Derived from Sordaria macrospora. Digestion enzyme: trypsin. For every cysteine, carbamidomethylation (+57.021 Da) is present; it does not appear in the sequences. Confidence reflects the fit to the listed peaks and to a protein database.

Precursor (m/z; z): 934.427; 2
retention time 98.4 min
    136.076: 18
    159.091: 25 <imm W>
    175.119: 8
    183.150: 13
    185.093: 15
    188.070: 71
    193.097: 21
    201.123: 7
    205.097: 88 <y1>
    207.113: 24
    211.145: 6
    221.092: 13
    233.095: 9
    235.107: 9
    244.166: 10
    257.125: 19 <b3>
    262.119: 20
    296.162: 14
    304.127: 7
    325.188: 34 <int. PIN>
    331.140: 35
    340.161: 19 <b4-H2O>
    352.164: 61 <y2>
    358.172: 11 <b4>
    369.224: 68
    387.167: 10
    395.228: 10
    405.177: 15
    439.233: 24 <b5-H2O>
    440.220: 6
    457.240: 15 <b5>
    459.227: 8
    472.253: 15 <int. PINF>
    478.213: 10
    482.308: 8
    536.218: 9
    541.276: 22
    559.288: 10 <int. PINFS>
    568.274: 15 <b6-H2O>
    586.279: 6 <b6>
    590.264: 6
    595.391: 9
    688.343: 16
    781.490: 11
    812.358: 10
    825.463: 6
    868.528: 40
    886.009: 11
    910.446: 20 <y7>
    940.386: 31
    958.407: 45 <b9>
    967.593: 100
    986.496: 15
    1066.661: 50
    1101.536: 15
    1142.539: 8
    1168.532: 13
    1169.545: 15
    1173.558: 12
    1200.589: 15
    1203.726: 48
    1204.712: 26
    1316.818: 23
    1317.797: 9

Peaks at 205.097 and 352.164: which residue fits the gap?
Gap: 147.067 | Match: phenylalanine (F) | Residue mass: 147.068

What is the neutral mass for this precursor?
With 1.00728 as the proton mass, (m/z − 1.00728) × 2 = 1866.839 Da.

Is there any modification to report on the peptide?
None.

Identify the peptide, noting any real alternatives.
1) AGQTVEDQEPINFSFW (confidence 0.99)

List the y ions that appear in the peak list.
y1, y2 and y7.